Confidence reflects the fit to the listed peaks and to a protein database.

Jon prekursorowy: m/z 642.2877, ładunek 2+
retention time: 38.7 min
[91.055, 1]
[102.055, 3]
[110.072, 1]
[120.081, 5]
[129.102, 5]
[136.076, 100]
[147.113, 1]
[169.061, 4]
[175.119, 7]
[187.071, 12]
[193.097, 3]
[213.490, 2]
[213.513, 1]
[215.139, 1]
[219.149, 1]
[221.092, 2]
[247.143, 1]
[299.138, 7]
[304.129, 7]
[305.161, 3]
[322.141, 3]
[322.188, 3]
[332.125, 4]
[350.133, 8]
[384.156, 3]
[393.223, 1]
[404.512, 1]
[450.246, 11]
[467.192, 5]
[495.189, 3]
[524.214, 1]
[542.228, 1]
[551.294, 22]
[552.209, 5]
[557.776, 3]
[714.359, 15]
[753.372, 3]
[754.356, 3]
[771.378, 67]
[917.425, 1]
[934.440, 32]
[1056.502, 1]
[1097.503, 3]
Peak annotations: 175.12 [y1], 322.19 [y2], 393.22 [y3], 450.25 [y4], 551.29 [y5], 714.36 [y6], 771.38 [y7], 934.44 [y8], 1097.50 [y9], 187.07 [b2], 350.13 [b3], 305.16 [y2-NH3], 753.37 [y7-H2O], 754.36 [y7-NH3], 169.06 [b2-H2O], 332.13 [b3-H2O], 495.19 [b4-H2O], 552.21 [b5-H2O], 102.06 [a1], 322.14 [a3], 193.10 [int(GY-CO)], 221.09 [int(GY)], 384.16 [int(GYY)], 120.08 [imm(F)], 136.08 [imm(Y)]
Interpretation: EGYYGYTGAFR (0.99)
Modifications: none; Theoretical neutral mass: 1282.5619 Da; Bond coverage: 9 of 10; Protein's organism: Homo sapiens; Precursor neutral mass: 1282.561 Da

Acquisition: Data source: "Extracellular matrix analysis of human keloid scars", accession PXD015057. Species of origin: Homo sapiens. Sample details: material: dermis (de-epithelialized skin); extract: 0.5 M sodium chloride (loosely bound ECM fraction). Proteolysis was carried out with trypsin. The mass spectrometer was Q Exactive.